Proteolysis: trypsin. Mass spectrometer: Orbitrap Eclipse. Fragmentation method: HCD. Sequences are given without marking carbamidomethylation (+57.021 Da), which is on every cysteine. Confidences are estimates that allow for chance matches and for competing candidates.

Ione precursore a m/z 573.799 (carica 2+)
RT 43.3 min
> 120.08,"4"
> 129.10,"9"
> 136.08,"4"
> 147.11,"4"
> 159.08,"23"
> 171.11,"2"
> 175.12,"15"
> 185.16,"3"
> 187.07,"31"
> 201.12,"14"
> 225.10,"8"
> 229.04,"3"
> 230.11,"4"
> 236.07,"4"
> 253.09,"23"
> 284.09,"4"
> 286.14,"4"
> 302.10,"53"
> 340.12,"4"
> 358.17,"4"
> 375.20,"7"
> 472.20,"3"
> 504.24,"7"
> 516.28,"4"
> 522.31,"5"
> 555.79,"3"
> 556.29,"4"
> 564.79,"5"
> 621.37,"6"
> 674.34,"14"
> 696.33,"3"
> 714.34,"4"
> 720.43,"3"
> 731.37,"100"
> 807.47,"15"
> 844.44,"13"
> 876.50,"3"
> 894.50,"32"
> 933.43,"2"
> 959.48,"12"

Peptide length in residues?
10 residues in total.

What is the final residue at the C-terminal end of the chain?
R (arginine).

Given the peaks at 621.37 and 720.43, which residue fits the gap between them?
Subtraction gives 99.06, which matches the residue mass of valine (V) (99.07).

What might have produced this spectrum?
DHSSVVALYR [99%]

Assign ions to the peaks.
mz,ion
136.08,immonium Y
175.12,y1
225.10,a2
253.09,b2
340.12,b3
516.28,y9++
522.31,y4
564.79,p-H2O++
621.37,y5
696.33,b7
720.43,y6
807.47,y7
876.50,y8-H2O
894.50,y8